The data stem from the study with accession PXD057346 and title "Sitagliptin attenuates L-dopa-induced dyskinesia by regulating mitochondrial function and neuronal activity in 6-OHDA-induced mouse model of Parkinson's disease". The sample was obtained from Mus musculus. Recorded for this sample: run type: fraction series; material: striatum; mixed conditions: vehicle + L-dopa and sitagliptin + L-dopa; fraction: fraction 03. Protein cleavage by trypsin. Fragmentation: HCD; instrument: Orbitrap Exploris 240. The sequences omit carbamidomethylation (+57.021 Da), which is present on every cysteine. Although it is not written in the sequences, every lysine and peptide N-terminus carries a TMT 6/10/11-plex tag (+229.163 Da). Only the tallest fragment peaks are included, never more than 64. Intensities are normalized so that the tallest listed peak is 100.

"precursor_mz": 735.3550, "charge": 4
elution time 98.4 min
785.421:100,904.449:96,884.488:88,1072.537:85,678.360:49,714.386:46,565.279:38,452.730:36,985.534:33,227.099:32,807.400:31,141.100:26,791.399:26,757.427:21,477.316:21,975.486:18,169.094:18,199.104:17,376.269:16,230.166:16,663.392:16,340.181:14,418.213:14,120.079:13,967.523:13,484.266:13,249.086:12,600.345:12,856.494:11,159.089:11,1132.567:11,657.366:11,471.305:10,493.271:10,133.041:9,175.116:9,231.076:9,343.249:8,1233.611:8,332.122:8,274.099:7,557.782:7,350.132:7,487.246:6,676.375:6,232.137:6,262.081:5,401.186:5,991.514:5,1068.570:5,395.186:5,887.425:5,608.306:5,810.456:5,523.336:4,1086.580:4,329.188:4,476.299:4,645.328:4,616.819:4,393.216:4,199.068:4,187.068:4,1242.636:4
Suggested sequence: LQEGGAVTM(ox)TCSSEGLPAPEIFWGR
Conf.: 99%
Elemental formula: C125[13C]4H201N32[15N]O41S2 | Calculated mass: 2937.4204 Da | Error: -10.0 ppm | Intensity explained: 86% | Bond coverage: 20 of 24 | Residues the ladder does not order: C11-E14, G15-L16
Ions assigned: 175.116 = y1+ | 232.137 = y2+ | 418.213 = y3+ | 565.279 = y4+ | 678.360 = y5+ | 807.400 = y6+ | 904.449 = y7+ | 452.730 = y7++ | 975.486 = y8+ | 1072.537 = y9+ | 1242.636 = y11+ | 343.249 = b1+ | 471.305 = b2+ | 600.345 = b3+ | 657.366 = b4+ | 714.386 = b5+ | 785.421 = b6+ | 884.488 = b7+ | 985.534 = b8+ | 1132.567 = b9+ | 1233.611 = b10+ | 401.186 = y3-NH3+ | 887.425 = y7-NH3+ | 967.523 = b8-H2O+ | 1068.570 = b9-CH4SO+ | 757.427 = a6+ | 856.494 = a7+ | 141.100 = internal PA-CO | 169.094 = internal PA | 187.068 = internal EG | 199.104 = internal PE-CO | 227.099 = internal PE | 231.076 = internal TM(ox)-H2O | 249.086 = internal TM(ox) | 262.081 = internal TC | 274.099 = internal SEG | 332.122 = internal TM(ox)T-H2O | 340.181 = internal PEI | 350.132 = internal TM(ox)T | 395.186 = internal PAPE | 487.246 = internal PEIF | 120.079 = immonium F | 133.041 = immonium C(cam) | 159.089 = immonium W | 230.166 = intact tag